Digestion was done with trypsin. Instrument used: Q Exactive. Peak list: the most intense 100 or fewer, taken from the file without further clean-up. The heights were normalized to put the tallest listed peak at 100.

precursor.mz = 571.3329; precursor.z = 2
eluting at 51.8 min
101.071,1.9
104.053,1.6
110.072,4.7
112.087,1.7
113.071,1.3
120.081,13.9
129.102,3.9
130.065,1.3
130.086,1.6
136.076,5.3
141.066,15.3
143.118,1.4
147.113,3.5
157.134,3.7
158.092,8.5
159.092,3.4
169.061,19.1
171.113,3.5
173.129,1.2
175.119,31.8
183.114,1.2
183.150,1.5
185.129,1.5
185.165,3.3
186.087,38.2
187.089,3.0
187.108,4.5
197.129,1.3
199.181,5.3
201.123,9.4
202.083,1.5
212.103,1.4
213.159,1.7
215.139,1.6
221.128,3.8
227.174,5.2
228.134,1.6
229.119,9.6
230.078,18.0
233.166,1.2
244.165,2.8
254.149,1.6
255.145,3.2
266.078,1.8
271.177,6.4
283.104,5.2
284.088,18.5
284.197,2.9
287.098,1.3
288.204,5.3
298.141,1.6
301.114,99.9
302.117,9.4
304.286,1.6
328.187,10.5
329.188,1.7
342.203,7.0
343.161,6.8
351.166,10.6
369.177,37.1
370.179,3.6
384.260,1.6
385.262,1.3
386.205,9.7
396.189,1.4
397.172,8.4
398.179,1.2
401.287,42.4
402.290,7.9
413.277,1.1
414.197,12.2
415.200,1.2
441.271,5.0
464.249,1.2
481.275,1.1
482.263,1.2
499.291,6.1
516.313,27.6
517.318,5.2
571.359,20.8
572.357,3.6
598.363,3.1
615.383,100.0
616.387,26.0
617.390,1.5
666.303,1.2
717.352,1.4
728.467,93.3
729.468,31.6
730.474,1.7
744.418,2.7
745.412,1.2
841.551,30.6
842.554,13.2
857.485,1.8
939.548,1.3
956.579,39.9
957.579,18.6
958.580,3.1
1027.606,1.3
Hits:
- ANDLIVDLLR - very strong
Monoisotopic mass: 1140.6503 Da
Error: +0.9 ppm
Backbone bonds with an ion: 8 of 9
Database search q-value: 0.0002
Observed mass: 1140.651 Da
Order not shown by the fragments: A1-N2
Fragment annotation: 112.087 -> imm. R-NH3, 158.092 -> a2, 169.061 -> b2-NH3, 175.119 -> y1, 185.165 -> IV-CO internal, 186.087 -> b2, 187.089 -> b2 M+1, 199.181 -> LI-CO internal, 201.123 -> DL-CO internal, 202.083 -> ND-CO internal, 213.159 -> IV internal, 227.174 -> LI internal, 229.119 -> DL internal, 230.078 -> ND internal, 271.177 -> y2-NH3, 283.104 -> b3-H2O, 284.088 -> b3-NH3, 288.204 -> y2, 301.114 -> b3, 302.117 -> b3 M+1, 328.187 -> IVD internal, 329.188 -> IVD internal M+1, 342.203 -> DLI internal, 343.161 -> NDL internal, 384.260 -> y3-NH3, 386.205 -> a4, 396.189 -> b4-H2O, 397.172 -> b4-NH3, 398.179 -> b4-NH3 M+1, 401.287 -> y3, 402.290 -> y3 M+1, 414.197 -> b4, 415.200 -> b4 M+1, 441.271 -> DLIV internal, 499.291 -> y4-NH3, 516.313 -> y4, 517.318 -> y4 M+1, 615.383 -> y5, 616.387 -> y5 M+1, 617.390 -> y5 M+2, 728.467 -> y6, 729.468 -> y6 M+1, 730.474 -> y6 M+2, 841.551 -> y7, 842.554 -> y7 M+1, 939.548 -> y8-NH3, 956.579 -> y8, 957.579 -> y8 M+1, 958.580 -> y8 M+2